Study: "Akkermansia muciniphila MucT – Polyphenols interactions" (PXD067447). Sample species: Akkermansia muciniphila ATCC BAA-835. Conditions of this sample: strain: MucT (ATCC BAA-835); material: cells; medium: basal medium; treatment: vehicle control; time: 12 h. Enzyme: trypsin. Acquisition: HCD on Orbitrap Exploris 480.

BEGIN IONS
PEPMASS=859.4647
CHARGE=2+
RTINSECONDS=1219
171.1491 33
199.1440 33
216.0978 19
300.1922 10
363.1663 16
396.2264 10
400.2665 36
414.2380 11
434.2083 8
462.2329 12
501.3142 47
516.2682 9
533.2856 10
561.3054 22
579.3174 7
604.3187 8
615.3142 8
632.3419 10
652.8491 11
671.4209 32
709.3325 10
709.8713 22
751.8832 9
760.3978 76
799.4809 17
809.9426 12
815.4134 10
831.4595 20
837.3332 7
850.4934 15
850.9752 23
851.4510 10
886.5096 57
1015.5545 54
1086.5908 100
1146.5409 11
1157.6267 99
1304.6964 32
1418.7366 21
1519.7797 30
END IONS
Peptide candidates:
- VVTNFAAESQGITPRK 0.99
Modified residues: none | Formula: C75H124N22O24 | Intensity explained: 85% | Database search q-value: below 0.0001 | Protein match: ATPase associated with various cellular activities AAA_3 (Amuc_2119, B2UPQ0) | Position in protein: 310-325 | Residues the ladder does not order: G11-I12, P14-K16
What each peak is: 171.1491: a2 | 199.1440: b2 | 216.0978: TN internal | 300.1922: b3 | 363.1663: TNF internal | 396.2264: b4-H2O | 400.2665: y3 | 414.2380: b4 | 462.2329: VTNF internal | 501.3142: y4 | 561.3054: b5 | 579.3174: y11^2 | 615.3142: b6-NH3 | 632.3419: b6 | 652.8491: y12^2 | 671.4209: y6 | 709.8713: y13^2 | 751.8832: y14-NH3^2 | 760.3978: y14^2 | 799.4809: y7 | 886.5096: y8 | 1015.5545: y9 | 1086.5908: y10 | 1157.6267: y11 | 1304.6964: y12 | 1418.7366: y13 | 1519.7797: y14